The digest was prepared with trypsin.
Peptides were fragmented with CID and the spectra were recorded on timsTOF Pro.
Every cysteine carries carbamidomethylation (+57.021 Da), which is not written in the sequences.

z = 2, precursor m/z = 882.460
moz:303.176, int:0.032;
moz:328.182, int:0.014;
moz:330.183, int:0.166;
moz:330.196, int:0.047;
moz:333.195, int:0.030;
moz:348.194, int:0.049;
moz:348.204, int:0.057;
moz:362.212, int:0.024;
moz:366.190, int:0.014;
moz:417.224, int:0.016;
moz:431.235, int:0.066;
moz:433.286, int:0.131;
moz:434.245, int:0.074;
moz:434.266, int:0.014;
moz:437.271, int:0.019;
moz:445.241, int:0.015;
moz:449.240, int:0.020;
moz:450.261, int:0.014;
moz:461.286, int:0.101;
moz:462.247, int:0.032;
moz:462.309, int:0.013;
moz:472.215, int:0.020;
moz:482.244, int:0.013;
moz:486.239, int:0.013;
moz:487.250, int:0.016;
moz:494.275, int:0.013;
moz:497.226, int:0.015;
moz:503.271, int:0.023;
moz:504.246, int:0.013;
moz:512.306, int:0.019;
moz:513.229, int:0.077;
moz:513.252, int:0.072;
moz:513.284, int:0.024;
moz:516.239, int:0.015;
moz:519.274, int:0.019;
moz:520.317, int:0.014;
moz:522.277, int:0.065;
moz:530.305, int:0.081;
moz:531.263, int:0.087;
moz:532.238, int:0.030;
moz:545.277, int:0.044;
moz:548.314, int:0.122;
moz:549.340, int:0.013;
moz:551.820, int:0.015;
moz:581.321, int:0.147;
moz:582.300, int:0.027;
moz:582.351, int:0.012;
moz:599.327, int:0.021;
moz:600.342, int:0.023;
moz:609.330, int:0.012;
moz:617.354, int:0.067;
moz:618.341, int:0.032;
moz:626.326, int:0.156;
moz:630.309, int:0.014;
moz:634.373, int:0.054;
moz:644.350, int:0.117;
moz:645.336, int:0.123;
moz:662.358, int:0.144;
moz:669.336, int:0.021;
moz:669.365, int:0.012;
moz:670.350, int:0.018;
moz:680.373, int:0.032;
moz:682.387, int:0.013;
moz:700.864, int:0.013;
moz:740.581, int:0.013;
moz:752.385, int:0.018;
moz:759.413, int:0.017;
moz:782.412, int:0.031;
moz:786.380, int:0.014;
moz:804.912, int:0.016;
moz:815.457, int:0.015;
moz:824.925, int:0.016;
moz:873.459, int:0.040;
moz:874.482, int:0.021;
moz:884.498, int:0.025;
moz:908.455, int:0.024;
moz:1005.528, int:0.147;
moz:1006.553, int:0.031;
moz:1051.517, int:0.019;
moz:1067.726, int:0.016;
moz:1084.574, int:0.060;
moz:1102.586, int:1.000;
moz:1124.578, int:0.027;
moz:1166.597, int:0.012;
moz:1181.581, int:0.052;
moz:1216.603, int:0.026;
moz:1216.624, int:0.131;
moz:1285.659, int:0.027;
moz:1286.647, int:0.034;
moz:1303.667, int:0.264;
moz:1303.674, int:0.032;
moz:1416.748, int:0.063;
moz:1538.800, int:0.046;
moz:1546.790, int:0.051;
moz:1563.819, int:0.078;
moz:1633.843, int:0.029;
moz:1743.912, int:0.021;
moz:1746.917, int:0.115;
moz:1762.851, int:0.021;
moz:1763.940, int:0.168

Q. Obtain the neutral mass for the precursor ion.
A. Neutral mass = 2 × (m/z − 1.00728) = 1762.905 Da.

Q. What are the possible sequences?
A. VTFISNPPNNVFTWK (secure)

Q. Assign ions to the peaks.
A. {"b3-H2O": 330.18, "y2": 333.20, "b3": 348.19, "int TFI": 362.21, "y3-NH3": 417.22, "a4": 433.29, "y3": 434.25, "b4": 461.29, "y8++": 503.27, "a5": 520.32, "int PPNNV": 522.28, "b5-H2O": 530.31, "b5": 548.31, "y4": 581.32, "b6-H2O": 644.35, "b6-NH3": 645.34, "b6": 662.36, "y5": 680.37, "b7": 759.41, "y13++": 782.41, "prec-H2O++": 873.46, "y8": 1005.53, "y9-H2O": 1084.57, "y9": 1102.59, "b11-NH3": 1166.60, "y10": 1216.62, "y11-H2O": 1285.66, "y11-NH3": 1286.65, "y11": 1303.67, "y12": 1416.75, "y13-NH3": 1546.79, "y13": 1563.82, "prec": 1763.94}